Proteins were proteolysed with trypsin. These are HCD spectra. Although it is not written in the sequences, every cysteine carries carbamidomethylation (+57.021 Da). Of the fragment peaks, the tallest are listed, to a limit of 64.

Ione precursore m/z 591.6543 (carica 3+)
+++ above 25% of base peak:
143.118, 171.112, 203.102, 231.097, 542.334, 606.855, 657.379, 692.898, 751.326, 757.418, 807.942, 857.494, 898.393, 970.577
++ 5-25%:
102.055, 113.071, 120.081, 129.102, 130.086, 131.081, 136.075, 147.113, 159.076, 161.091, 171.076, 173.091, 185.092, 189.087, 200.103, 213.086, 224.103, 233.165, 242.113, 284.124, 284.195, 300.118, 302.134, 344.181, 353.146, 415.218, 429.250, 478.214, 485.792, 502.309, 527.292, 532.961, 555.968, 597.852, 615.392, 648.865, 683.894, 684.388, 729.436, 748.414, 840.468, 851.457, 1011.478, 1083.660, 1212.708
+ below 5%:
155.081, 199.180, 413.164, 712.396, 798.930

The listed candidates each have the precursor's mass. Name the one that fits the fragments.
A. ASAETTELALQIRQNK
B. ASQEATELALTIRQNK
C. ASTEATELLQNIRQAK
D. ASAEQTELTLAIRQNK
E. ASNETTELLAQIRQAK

C, which is ASTEATELLQNIRQAK. Matched ions (b and y): 12 for A, 5 for B, 18 for C, 6 for D and 6 for E.

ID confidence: 0.99
Peaks accounted for:
| m/z | ion |
|---|---|
| 147.11 | y1 |
| 502.31 | y4 |
| 615.39 | y5 |
| 729.44 | y6 |
| 857.49 | y7 |
| 429.25 | y7²⁺ |
| 970.58 | y8 |
| 485.79 | y8²⁺ |
| 1083.66 | y9 |
| 542.33 | y9²⁺ |
| 1212.71 | y10 |
| 606.86 | y10²⁺ |
| 657.38 | y11²⁺ |
| 692.90 | y12²⁺ |
| 757.42 | y13²⁺ |
| 807.94 | y14²⁺ |
| 851.46 | y15²⁺ |
| 159.08 | b2 |
| 129.10 | y1-H2O |
| 130.09 | y1-NH3 |
| 840.47 | y7-NH3 |
| 597.85 | y10-H2O²⁺ |
| 648.87 | y11-NH3²⁺ |
| 683.89 | y12-H2O²⁺ |
| 684.39 | y12-NH3²⁺ |
| 748.41 | y13-H2O²⁺ |
| 798.93 | y14-H2O²⁺ |
| 242.11 | b3-H2O |
| 131.08 | a2 |
| 155.08 | int. AT-H2O |
| 161.09 | int. ST-CO |
| 171.08 | int. ST-H2O |
| 173.09 | int. AT |
| 189.09 | int. ST |
| 200.10 | int. QA |
| 203.10 | int. TE-CO |
| 213.09 | int. TE-H2O |
| 231.10 | int. TE |
| 284.12 | int. TEA-H2O |
| 302.13 | int. TEA |
| 344.18 | int. TEL |
| 415.22 | int. ATEL |
| 102.06 | E immonium |